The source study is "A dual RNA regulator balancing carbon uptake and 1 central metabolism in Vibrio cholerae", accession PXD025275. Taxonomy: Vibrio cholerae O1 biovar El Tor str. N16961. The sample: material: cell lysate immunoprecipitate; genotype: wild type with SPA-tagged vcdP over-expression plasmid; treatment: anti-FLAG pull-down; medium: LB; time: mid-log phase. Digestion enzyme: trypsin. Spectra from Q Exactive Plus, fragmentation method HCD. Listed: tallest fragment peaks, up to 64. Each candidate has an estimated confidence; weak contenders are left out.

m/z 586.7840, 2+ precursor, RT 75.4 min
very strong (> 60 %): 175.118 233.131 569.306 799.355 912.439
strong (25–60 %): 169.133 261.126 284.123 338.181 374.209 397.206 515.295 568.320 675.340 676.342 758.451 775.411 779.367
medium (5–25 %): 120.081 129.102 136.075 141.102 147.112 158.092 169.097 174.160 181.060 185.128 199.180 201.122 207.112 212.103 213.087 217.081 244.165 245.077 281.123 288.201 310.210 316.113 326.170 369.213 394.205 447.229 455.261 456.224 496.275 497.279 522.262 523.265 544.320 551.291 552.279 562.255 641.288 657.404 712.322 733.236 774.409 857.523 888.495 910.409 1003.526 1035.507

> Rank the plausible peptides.
M[+15.9949]IISASTDYR (very high, 99%)

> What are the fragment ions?
Y immonium 136.075, y1-NH3 158.092, y1 175.118, a2 233.131, b2 261.126, b3-CH4SO 310.210, y2 338.181, b3 374.209, y5 641.288, y6 712.322, y7 799.355, y8 912.439

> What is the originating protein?
L-lactate dehydrogenase (lldD, Q9KKW6), residues 1 to 10.

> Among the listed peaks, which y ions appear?
y1, y2, y5, y6, y7 and y8.

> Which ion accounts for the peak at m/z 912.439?
Ion: y8. m/z: 912.439. Corresponds to the last 8 residues (ISASTDYR), charge 1+.